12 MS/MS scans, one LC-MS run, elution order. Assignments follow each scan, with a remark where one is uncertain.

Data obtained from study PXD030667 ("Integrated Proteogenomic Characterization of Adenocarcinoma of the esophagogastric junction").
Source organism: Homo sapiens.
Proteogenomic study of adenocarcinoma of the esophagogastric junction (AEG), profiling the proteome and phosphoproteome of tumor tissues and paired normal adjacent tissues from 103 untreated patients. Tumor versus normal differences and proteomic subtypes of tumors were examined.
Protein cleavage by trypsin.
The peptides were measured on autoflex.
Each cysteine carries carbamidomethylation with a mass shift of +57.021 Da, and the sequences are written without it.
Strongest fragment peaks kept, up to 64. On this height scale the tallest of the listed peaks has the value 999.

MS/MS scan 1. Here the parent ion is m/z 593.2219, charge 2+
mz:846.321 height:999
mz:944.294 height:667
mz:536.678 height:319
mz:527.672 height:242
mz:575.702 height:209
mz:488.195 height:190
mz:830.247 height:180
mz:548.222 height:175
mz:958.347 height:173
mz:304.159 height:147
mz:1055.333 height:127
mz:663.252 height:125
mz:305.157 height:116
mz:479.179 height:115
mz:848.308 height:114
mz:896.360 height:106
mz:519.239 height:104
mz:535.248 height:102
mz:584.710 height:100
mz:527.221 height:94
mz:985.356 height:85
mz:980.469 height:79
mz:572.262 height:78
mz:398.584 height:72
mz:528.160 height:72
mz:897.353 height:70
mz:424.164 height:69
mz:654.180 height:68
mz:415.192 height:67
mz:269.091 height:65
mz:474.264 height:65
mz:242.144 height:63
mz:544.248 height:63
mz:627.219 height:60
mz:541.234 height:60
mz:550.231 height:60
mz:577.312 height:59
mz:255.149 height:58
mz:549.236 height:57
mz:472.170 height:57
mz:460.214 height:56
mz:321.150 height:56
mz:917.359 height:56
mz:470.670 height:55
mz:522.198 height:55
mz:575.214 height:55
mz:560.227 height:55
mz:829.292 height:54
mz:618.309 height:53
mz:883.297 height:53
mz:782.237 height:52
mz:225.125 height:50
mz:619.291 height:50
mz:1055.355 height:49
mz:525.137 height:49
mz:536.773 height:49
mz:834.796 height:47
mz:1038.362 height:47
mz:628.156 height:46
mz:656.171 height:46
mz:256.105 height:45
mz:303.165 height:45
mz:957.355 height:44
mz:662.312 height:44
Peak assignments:
846.321,y7-H3PO4
944.294,y7
536.678,y8++
527.672,y8-H2O++
830.247,y6
548.222,y4
304.159,y2
1055.333,y8-NH3
663.252,y5
584.710,precursor-NH3++
528.160,y8-NH3++
415.192,y3-H2O
242.144,b2
225.125,b2-NH3
Ranked matches: {"IQNS[Phospho]DDEER": 0.99}
Precursor error: -4.6 ppm
Intensity explained: 48%
Bond coverage: 6 of 8
Organism: Homo sapiens

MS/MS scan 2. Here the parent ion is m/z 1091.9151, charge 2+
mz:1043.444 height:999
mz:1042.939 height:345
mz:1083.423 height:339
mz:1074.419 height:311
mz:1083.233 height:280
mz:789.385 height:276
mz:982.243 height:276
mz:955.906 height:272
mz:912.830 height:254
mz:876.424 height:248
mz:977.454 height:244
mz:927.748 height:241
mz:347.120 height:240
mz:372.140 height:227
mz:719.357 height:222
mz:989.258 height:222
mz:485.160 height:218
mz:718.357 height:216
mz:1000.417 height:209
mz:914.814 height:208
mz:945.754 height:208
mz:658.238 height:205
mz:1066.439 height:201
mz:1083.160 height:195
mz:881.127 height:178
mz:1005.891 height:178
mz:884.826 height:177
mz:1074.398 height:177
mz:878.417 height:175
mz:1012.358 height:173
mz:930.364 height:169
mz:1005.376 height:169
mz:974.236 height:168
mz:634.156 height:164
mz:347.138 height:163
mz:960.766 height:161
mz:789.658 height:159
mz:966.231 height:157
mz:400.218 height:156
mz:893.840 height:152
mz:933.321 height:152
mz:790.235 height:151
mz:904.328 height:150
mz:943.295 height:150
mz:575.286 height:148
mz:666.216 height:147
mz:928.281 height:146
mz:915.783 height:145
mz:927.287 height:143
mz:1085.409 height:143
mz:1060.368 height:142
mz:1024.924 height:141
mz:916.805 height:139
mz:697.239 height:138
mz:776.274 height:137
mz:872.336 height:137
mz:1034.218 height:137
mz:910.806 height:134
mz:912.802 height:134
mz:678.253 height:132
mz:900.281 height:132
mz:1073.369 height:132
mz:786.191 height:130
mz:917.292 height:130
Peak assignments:
1042.939,precursor-H3PO4++
1083.423,precursor-NH3++
789.385,y9
955.906,y23-H3PO4++
876.424,y10
977.454,y11
718.357,y8
Ranked matches: {"SSGNSSSSGSGS[Phospho]GSTSAGSSSPGAR": 0.10, "SSGNSSSSGSGSGS[Phospho]TSAGSSSPGAR": 0.10, "SSGNSSSSGS[Phospho]GSGSTSAGSSSPGAR": 0.10, "SSGNSSSS[Phospho]GSGSGSTSAGSSSPGAR": 0.05, "something else": 0.65}
The site of the modification is ambiguous.

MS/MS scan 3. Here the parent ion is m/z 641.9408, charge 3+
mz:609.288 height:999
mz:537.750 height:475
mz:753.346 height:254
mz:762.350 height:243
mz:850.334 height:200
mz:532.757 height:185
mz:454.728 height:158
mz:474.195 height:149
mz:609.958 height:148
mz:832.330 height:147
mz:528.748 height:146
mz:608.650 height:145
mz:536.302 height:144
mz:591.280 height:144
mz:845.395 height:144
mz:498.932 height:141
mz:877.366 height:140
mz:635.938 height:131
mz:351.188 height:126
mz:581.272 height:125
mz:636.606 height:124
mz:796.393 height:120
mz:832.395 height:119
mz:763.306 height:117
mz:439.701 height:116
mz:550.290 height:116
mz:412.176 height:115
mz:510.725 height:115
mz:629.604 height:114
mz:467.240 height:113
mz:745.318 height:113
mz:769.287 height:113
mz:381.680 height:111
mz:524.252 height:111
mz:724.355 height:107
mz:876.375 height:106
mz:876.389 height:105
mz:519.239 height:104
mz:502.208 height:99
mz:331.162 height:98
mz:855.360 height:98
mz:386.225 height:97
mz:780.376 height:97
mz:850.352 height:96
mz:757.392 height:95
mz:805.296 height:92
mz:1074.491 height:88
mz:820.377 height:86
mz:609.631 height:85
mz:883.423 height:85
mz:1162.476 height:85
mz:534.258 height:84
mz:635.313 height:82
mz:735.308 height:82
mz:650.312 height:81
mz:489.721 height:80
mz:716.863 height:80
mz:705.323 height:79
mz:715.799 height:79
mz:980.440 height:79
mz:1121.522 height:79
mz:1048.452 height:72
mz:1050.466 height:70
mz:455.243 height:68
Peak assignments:
609.288,precursor-H3PO4+++
537.750,y14++
762.350,y10
532.757,b12-H3PO4++
474.195,b9++
832.330,b8-H2O
528.748,y14-H2O++
591.280,y7
635.938,precursor-H2O+++
581.272,y15++
763.306,b7
745.318,y10-NH3
381.680,y10++
876.389,y12
850.352,b8
1074.491,y14
1162.476,b12
534.258,y6
705.323,y9
715.799,b17-NH3++
1121.522,b13-H3PO4
1048.452,b10
Ranked matches: {"KQS[Phospho]AGPNSPTGGGGGGGSGGTR": 0.85, "KQSAGPNS[Phospho]PTGGGGGGGSGGTR": 0.05}
The site of the modification is ambiguous.
Precursor error: -11.7 ppm
Intensity explained: 45%
Bond coverage: 8 of 21
Organism: Homo sapiens

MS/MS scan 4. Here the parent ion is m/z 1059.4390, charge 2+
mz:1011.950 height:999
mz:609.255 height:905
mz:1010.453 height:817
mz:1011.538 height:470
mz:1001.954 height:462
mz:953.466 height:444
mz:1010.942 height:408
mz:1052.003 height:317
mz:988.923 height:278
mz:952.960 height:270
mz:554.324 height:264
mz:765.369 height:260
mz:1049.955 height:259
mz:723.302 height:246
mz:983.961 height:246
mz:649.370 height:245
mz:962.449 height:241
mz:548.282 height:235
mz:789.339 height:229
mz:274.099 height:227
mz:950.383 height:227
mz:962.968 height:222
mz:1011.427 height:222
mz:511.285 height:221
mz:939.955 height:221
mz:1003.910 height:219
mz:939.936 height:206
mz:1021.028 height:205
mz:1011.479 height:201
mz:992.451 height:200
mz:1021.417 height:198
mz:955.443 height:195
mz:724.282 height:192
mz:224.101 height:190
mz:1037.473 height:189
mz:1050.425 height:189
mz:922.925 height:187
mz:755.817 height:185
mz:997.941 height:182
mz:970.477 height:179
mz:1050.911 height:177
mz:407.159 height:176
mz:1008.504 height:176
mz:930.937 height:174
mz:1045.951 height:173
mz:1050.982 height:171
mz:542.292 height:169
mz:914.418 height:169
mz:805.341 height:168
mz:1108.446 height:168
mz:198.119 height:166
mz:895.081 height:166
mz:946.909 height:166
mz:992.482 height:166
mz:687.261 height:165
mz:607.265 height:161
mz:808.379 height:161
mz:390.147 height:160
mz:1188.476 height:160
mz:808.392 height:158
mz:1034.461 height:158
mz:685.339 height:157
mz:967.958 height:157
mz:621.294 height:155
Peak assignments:
609.255,y5
1010.453,precursor-H3PO4++
950.383,y8
511.285,y5-H3PO4
1021.417,y9
724.282,y6
1050.425,precursor-H2O++
1050.911,precursor-NH3++
1108.446,y10
Ranked matches: {"RKNS[Phospho]TDLDSAPEDPTS[Phospho]PK": 0.35, "RKNST[Phospho]DLDSAPEDPTS[Phospho]PK": 0.30, "RKNSTDLDS[Phospho]APEDPTS[Phospho]PK": 0.10, "RKNS[Phospho]TDLDSAPEDPT[Phospho]SPK": 0.05, "something else": 0.20}
The site of the modification is ambiguous.

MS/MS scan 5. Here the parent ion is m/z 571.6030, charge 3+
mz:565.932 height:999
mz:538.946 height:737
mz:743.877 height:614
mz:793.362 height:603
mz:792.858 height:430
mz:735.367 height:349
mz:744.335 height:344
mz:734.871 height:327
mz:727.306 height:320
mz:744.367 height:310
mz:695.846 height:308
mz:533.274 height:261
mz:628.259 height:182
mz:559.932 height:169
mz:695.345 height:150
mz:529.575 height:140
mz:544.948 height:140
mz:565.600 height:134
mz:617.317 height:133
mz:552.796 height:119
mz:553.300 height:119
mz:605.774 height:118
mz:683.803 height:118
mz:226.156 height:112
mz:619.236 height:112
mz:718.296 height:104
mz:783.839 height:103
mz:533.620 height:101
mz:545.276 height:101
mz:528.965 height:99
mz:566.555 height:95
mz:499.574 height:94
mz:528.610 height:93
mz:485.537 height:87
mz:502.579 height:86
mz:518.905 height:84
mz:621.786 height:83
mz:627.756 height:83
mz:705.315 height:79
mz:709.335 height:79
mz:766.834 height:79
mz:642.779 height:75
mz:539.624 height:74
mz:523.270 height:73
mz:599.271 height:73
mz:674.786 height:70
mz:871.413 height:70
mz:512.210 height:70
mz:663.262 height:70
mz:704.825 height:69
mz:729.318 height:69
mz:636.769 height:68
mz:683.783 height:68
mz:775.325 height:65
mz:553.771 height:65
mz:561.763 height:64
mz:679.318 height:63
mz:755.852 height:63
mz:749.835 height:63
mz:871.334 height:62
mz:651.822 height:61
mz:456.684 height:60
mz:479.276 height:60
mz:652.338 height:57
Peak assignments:
565.932,precursor-NH3+++
538.946,precursor-H3PO4+++
743.877,y13-H3PO4++
793.362,y13++ M+1
792.858,y13++
735.367,b13-H3PO4++ M+1
744.335,y12++
734.871,b13-H3PO4++
727.306,b12++
695.345,y12-H3PO4++
565.600,precursor-H2O+++
617.317,y10++
552.796,y9++
553.300,y9++ M+1
683.803,b11++
226.156,b2
718.296,b12-H2O++
674.786,b11-H2O++
512.210,b8++
651.822,y11-H3PO4++
479.276,y8-H2O++
Ranked matches: {"KPSS[Phospho]EERETEISLK": 0.75, "KPS[Phospho]SEERETEISLK": 0.20}
The site of the modification is ambiguous.
Organism: Homo sapiens

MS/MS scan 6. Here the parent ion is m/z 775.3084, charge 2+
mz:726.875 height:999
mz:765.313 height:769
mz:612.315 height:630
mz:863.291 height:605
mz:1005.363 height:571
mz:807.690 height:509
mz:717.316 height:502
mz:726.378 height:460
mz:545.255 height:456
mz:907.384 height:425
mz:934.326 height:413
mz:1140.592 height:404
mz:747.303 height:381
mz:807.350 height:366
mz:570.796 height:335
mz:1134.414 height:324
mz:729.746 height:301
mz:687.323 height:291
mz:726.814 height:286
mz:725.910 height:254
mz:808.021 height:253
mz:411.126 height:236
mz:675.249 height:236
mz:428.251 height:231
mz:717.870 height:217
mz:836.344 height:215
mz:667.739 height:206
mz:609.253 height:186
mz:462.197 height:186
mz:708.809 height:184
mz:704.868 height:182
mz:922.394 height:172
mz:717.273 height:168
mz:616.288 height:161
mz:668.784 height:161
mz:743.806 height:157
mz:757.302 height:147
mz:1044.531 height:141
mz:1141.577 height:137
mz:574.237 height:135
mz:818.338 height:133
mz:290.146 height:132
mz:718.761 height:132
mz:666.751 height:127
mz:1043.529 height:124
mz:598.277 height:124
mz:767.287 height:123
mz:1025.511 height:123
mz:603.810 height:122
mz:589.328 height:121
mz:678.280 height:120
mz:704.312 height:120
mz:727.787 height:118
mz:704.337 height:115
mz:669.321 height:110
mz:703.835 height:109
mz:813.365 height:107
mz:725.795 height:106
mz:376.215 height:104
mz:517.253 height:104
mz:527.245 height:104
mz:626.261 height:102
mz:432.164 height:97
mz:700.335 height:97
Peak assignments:
765.313,y7-H3PO4
863.291,y7
1005.363,y9
545.255,b5
907.384,y9-H3PO4
934.326,y8
1134.414,y10
687.323,b7
675.249,y12++
836.344,y8-H3PO4
609.253,y5
462.197,y4
616.288,b6
290.146,y2
718.761,y13++
666.751,y12-NH3++
598.277,b6-H2O
678.280,y6-H3PO4
669.321,b7-H2O
527.245,b5-H2O
626.261,y12-H3PO4++
Ranked matches: {"LSSQEAASS[Phospho]FGDDR": 0.95}
Precursor error: -4.6 ppm
Intensity explained: 37%
Bond coverage: 9 of 13
Organism: Homo sapiens

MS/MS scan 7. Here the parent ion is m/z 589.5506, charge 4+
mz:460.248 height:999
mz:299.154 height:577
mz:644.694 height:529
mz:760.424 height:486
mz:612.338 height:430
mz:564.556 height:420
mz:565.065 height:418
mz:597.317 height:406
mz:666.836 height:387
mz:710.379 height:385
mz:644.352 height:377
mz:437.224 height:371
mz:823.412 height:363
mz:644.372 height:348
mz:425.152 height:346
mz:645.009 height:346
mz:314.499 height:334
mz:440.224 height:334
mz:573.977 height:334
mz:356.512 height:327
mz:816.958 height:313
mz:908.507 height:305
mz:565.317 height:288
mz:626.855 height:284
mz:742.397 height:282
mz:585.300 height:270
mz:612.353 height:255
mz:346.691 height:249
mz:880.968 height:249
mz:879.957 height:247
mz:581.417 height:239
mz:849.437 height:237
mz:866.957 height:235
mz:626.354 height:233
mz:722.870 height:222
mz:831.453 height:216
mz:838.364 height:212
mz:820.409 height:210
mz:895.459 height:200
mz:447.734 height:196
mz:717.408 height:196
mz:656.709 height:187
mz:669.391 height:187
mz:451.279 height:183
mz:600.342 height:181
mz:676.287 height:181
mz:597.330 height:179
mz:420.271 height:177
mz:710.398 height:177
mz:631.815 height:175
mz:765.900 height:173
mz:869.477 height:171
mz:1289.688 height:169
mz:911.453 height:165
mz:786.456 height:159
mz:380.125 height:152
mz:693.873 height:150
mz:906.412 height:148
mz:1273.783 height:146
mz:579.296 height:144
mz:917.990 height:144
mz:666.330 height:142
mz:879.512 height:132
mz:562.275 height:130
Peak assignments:
460.248,y4
299.154,y5++
565.065,precursor-H3PO4++++
597.317,y5
644.352,y18+++
823.412,b15++
425.152,b3
908.507,y17-H2O++
565.317,precursor-H3PO4++++ M+1
742.397,y14++
585.300,precursor-NH3++++
346.691,y6-H2O++
879.957,b16++
722.870,b13++
710.398,y6
1289.688,y12
911.453,y8
693.873,y13++
579.296,y5-H2O
666.330,b12++
Ranked matches: {"TRS[Phospho]PPPRPPPPAINSLHTSPR": 0.75, "T[Phospho]RSPPPRPPPPAINSLHTSPR": 0.15}
The site of the modification is ambiguous.
Organism: Homo sapiens

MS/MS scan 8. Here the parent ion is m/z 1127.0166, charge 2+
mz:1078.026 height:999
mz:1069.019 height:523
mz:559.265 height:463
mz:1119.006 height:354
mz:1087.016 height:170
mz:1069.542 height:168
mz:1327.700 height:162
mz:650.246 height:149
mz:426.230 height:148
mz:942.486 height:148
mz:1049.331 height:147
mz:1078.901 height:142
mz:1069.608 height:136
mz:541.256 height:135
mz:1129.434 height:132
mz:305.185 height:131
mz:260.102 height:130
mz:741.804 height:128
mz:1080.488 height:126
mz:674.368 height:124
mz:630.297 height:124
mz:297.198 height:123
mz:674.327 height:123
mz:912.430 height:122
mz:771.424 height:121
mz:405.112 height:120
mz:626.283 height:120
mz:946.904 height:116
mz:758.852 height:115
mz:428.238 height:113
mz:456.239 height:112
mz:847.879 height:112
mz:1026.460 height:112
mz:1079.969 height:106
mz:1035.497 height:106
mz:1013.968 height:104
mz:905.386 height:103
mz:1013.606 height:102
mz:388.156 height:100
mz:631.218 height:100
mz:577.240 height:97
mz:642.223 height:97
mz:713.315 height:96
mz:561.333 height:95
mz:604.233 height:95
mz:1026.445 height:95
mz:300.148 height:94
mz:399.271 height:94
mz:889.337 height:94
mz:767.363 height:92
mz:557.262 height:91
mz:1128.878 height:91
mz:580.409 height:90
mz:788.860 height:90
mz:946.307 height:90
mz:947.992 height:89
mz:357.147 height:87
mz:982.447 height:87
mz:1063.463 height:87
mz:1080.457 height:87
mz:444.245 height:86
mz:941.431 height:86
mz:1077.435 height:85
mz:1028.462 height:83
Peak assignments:
1078.026,precursor-H3PO4++
559.265,y5
1327.700,y12
426.230,y4-H2O
1069.608,y10
541.256,y5-H2O
741.804,b14++
771.424,y7
626.283,b7-H2O
847.879,b16++
1013.968,y20-H3PO4++
905.386,b17++
713.315,b8-H3PO4
557.262,b6
444.245,y4
Ranked matches: {"KGNAEGSS[Phospho]DEEGKLVIDEPAK": 0.45, "KGNAEGS[Phospho]SDEEGKLVIDEPAK": 0.40}
The site of the modification is ambiguous.
Organism: Homo sapiens

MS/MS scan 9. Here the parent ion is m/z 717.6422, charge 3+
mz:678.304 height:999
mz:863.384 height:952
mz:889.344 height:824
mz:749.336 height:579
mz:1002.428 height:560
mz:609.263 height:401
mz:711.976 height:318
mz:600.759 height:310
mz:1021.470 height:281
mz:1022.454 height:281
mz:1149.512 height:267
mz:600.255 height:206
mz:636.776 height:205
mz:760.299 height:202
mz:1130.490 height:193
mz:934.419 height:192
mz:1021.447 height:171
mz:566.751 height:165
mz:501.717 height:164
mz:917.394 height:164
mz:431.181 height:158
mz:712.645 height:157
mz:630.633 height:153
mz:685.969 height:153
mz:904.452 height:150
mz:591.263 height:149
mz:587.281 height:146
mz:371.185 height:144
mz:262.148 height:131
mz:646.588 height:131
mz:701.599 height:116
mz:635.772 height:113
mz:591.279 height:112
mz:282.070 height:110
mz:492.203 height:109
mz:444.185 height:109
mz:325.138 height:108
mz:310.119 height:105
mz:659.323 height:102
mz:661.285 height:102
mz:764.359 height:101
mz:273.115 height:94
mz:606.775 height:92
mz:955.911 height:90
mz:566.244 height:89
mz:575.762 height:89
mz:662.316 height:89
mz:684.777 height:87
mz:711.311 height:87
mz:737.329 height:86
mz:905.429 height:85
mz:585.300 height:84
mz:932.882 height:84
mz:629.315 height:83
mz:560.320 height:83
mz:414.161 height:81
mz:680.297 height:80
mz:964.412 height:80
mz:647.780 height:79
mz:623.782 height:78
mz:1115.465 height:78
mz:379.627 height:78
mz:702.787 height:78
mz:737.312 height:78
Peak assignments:
678.304,y6
863.384,y8
889.344,b7
749.336,y7
1002.428,b8
609.263,b10++
711.976,precursor-NH3+++
1149.512,y11
600.255,b10-H2O++
760.299,b6
1130.490,b9
934.419,y9
1021.447,y10
566.751,y11-NH3++
501.717,b8++
917.394,y9-NH3
904.452,b8-H3PO4
262.148,y2
635.772,b11-H2O++
591.279,y5
492.203,y4
Ranked matches: {"IHVS[Phospho]DQELQSANASVDDSR": 0.99}
Precursor error: -10.7 ppm
Intensity explained: 58%
Bond coverage: 11 of 18
Organism: Homo sapiens

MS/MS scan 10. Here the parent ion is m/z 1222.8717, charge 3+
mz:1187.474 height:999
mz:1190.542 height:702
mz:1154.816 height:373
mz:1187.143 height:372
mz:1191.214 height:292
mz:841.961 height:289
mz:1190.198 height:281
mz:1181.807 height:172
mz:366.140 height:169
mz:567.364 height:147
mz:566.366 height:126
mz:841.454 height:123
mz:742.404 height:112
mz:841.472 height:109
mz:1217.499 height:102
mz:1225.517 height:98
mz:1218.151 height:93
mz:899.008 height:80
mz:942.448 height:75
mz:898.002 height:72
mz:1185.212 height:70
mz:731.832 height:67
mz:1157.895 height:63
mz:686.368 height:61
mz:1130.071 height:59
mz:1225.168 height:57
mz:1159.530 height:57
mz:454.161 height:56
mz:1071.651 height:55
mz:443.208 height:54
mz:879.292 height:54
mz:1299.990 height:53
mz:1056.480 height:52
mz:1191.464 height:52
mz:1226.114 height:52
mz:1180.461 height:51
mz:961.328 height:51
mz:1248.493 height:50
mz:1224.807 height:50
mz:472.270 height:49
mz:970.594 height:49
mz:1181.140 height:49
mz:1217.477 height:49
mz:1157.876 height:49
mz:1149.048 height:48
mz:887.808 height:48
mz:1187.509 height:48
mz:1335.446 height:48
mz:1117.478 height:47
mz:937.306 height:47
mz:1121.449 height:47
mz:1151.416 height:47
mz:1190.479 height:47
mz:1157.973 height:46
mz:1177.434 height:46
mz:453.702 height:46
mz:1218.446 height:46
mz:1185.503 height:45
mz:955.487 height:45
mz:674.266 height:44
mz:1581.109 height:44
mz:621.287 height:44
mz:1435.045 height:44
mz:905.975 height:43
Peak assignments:
1190.542,precursor-H3PO4+++ M+1
1190.198,precursor-H3PO4+++
566.366,y5
841.454,y16++
742.404,y14++
898.002,y17++
1071.651,y10
879.292,b14++
1299.990,b23-H3PO4++
970.594,y9
887.808,b15-H3PO4++
Ranked matches: {"KQLS[Phospho]ESS[Phospho]DDDYDDVDIPTPAEDTPPPLPPKPK": 0.15, "KQLS[Phospho]ES[Phospho]SDDDYDDVDIPTPAEDTPPPLPPKPK": 0.15, "KQLSES[Phospho]S[Phospho]DDDYDDVDIPTPAEDTPPPLPPKPK": 0.10, "KQLS[Phospho]ESSDDDY[Phospho]DDVDIPTPAEDTPPPLPPKPK": 0.10, "something else": 0.50}
The site of the modification is ambiguous.

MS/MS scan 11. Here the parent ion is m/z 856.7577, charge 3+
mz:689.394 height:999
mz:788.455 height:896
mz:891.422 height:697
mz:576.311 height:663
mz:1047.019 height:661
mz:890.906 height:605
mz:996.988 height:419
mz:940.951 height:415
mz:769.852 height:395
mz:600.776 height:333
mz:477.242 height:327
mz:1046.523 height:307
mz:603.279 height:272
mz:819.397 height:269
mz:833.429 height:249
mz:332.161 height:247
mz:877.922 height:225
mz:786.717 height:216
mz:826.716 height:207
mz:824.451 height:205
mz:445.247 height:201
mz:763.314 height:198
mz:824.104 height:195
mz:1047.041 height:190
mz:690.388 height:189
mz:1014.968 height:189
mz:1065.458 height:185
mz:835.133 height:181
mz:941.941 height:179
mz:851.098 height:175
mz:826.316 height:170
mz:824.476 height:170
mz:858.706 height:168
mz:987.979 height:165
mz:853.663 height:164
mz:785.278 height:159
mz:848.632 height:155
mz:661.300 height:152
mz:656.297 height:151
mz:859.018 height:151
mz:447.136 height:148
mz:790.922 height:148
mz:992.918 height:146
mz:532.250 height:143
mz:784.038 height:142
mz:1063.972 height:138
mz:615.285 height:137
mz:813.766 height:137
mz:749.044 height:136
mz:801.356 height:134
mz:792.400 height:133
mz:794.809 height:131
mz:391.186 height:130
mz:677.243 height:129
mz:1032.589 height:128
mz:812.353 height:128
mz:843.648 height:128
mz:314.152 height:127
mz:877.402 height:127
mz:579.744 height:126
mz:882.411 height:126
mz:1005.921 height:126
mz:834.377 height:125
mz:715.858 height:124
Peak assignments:
689.394,y7
788.455,y8
576.311,y6
1047.019,b18++ M+1
890.906,b15++
996.988,b17++
769.852,b13++
477.242,y5
1046.523,b18++
824.104,precursor-H3PO4+++
851.098,precursor-NH3+++
987.979,b17-H2O++
882.411,b15-NH3++
834.377,b14++
Ranked matches: {"VLEDS[Phospho]DLKKSDIDEIVLVGGSTR": 0.45, "VLEDSDLKKS[Phospho]DIDEIVLVGGSTR": 0.45}
The site of the modification is ambiguous.
Organism: Homo sapiens

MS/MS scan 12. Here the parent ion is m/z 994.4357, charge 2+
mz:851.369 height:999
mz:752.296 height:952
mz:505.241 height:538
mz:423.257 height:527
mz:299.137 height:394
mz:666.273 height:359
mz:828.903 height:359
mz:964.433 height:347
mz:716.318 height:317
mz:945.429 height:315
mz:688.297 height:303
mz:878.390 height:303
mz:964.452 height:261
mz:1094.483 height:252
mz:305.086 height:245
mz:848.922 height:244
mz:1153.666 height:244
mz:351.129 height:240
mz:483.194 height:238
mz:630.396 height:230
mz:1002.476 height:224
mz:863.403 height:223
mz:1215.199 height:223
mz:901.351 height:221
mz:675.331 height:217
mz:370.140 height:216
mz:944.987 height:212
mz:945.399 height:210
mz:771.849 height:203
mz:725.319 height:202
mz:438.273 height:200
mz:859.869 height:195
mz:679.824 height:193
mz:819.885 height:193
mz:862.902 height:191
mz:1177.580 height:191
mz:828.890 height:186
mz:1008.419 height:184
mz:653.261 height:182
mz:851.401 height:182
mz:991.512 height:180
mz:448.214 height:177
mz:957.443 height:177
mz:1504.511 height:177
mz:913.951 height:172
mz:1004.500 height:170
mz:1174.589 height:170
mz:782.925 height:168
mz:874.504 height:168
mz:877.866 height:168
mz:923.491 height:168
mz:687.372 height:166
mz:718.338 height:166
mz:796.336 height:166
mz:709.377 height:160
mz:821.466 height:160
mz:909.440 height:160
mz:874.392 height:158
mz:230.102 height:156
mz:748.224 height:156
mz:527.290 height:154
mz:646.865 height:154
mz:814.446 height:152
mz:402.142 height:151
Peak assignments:
851.369,y7
752.296,y6
505.241,y4
945.429,precursor-H3PO4++
964.452,y8
771.849,y13++
448.214,y3
1174.589,y10
Ranked matches: {"FSPNSS[Phospho]NPIIVSCGWDK": 0.40, "FSPNS[Phospho]SNPIIVSCGWDK": 0.25, "FS[Phospho]PNSSNPIIVSCGWDK": 0.20}
The site of the modification is ambiguous.
Organism: Homo sapiens